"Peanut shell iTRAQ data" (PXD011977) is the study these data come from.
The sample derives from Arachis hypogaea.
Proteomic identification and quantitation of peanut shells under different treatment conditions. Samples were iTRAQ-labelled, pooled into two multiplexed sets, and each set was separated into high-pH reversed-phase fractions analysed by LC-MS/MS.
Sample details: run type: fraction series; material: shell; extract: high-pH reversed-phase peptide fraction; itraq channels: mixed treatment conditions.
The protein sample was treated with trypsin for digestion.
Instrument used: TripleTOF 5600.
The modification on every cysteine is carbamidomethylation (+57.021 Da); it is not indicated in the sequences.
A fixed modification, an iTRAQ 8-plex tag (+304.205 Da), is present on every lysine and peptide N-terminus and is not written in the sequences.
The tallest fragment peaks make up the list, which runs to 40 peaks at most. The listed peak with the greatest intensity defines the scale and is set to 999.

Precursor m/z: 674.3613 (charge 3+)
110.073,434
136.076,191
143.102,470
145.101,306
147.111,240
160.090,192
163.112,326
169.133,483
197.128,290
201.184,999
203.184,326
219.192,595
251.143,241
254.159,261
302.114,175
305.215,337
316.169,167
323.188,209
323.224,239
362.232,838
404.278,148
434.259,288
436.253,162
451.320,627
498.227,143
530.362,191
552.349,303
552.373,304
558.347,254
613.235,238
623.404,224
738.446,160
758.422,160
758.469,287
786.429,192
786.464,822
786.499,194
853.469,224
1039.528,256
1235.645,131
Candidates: {"GPVDIPVGEDDATK": "99%"}
Calculated monoisotopic mass: 2020.0938 Da; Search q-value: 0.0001; Stretches of unproven order: P2-V3, D4-I5, P6-V7, G8-E9
Ion assignments:
* 451.32 = y1+
* 552.37 = y2+
* 623.40 = y3+
* 853.47 = y5+
* 1039.53 = y7+
* 1235.65 = y9+
* 362.23 = b1+
* 558.35 = b3+
* 786.46 = b5+
* 530.36 = a3+
* 758.47 = a5+
* 305.22 = tag ion